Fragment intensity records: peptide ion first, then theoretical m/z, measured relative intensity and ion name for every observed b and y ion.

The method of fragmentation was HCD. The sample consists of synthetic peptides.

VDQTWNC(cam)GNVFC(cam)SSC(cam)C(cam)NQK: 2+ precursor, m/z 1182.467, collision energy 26
BEGIN PEAKS
275.1714[500] "y2"
343.1612[900] "b3"
389.2143[600] "y3"
444.2089[2100] "b4"
549.2449[1600] "y4"
630.2882[1500] "b5"
709.2756[2900] "y5"
744.3311[1700] "b6"
796.3076[3301] "y6"
883.3397[4399] "y7"
904.3618[600] "b7"
960.8658[2600] "y15²⁺"
961.3832[2800] "b8"
1011.3897[2000] "y16²⁺"
1043.3704[7500] "y8"
1075.4261[3101] "b9"
1190.4387[10000] "y9"
1289.5071[1700] "y10"
1321.5630[800] "b11"
1460.5715[2200] "y12"
1620.6022[1400] "y13"
END PEAKS

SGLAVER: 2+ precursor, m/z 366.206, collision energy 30
BEGIN PEAKS
145.0608[800] "b2"
175.1190[2300] "y1"
258.1448[1100] "b3"
294.1792[300] "y5²⁺"
304.1616[900] "y2"
329.1819[200] "b4"
403.2299[3501] "y3"
474.2671[10000] "y4"
587.3511[1899] "y5"
644.3726[1400] "y6"
END PEAKS

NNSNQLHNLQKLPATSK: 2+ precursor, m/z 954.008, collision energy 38
BEGIN PEAKS
147.1128[1300] "y1"
229.0931[2800] "b2"
234.1448[2400] "y2"
316.1252[500] "b3"
335.1925[3601] "y3"
406.2296[1100] "y4"
430.1681[1000] "b4"
503.2824[10000] "y5"
558.2267[700] "b5"
616.3665[1700] "y6"
671.3107[400] "b6"
744.4614[500] "y7"
808.3696[1700] "b7"
922.4126[1300] "b8"
1035.4966[1500] "b9"
1163.5552[1200] "b10"
END PEAKS

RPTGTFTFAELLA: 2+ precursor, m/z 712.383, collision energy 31
BEGIN PEAKS
203.1390[2200] "y2"
254.1611[100] "b2"
316.2231[200] "y3"
381.2007[500] "b7²⁺"
454.7349[1700] "b8²⁺"
490.2534[4700] "b9²⁺"
554.7747[5098] "b10²⁺"
611.3168[1100] "b11²⁺"
660.3464[400] "b6"
667.8588[200] "b12²⁺"
761.3940[1500] "b7"
908.4625[2200] "b8"
979.4996[2100] "b9"
1108.5422[10000] "b10"
1221.6262[4199] "b11"
END PEAKS

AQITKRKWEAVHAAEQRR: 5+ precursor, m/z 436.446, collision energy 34
BEGIN PEAKS
175.1190[6201] "y1"
200.1030[3701] "b2"
230.1430[5200] "y3²⁺"
289.8230[2600] "y7³⁺"
294.6642[200] "y4²⁺"
313.1870[200] "b3"
322.8458[200] "y8³⁺"
330.1828[1100] "y5²⁺"
331.2201[200] "y2"
365.7014[5698] "y6²⁺"
434.2308[7100] "y7²⁺"
459.2786[600] "y3"
483.7650[2500] "y8²⁺"
494.2638[600] "y12³⁺"
507.2879[500] "b13³⁺"
519.2836[4900] "y9²⁺"
546.2975[1400] "y13³⁺"
583.8049[3000] "y10²⁺"
588.3212[400] "y4"
588.9958[3000] "y14³⁺"
622.6783[10000] "y15³⁺"
656.3802[300] "b11²⁺"
659.3583[1100] "y5"
660.3730[800] "y16³⁺"
676.8445[1400] "y11²⁺"
730.3954[700] "y6"
740.8920[700] "y12²⁺"
END PEAKS